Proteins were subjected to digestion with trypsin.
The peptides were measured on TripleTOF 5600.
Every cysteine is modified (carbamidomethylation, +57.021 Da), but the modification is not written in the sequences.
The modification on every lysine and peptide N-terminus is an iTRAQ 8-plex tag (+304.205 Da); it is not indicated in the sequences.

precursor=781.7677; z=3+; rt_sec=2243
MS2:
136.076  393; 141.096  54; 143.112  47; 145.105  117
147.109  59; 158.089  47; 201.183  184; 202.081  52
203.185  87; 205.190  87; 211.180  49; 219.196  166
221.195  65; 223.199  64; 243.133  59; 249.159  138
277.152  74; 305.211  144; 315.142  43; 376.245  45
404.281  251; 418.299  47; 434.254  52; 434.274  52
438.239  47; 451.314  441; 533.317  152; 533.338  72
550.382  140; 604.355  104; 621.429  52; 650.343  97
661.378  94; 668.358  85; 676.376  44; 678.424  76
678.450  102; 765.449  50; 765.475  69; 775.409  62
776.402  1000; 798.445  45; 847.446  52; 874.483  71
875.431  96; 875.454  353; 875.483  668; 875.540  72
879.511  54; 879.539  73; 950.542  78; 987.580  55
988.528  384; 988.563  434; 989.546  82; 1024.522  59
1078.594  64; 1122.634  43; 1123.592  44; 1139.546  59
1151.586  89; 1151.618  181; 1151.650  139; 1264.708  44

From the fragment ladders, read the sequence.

The precursor's neutral mass is 2342.281 Da, given m/z 781.7677 and charge 3+.

The y series is read from the C-terminus and starts from water plus a proton (19.018):
y1 451.314: +432.296 = K(+304.21)
y2 550.382: +99.068 = V
y3 621.429: +71.047 = A
y4 678.450: +57.021 = G
y5 765.475: +87.025 = S
y6 879.511: +114.036 = N
y7 950.542: +71.031 = A
Going from the last y ion to the whole peptide (MH+): 1392.75 = a gap (residues unknown)

b ladder from the N-terminus, baseline proton = 1.007:
b1 404.281: +403.274 = V with the terminal +304.21
b2 533.317: +129.036 = E
b3 604.355: +71.038 = A
b4 661.378: +57.023 = G
b5 776.402: +115.024 = D
b6 875.483: +99.081 = V
b7 988.563: +113.080 = L/I
b8 1151.618: +163.055 = Y
b9 1264.708: +113.090 = L/I

The complement of y 950.542 lies 129.05 from b 1264.708: E

The peptide comes out as VEAGDVIYIEANSGAVK, calculated mass 2342.294 Da. Note that the steps do not separate L from I.

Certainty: 0.99
Identified fragments: {"Imm-Y": 136.076, "internal NS": 202.081, "internal IE": 243.133, "internal IY-CO": 249.159, "internal IY": 277.152, "cleaved tag": 305.211, "b1": 404.281, "y1": 451.314, "b2": 533.317, "y2": 550.382, "b3": 604.355, "y3": 621.429, "b4": 661.378, "y4": 678.450, "y5": 765.475, "b5": 776.402, "b6": 875.483, "y6": 879.511, "y7": 950.542, "b7": 988.563, "b8": 1151.618, "b9": 1264.708}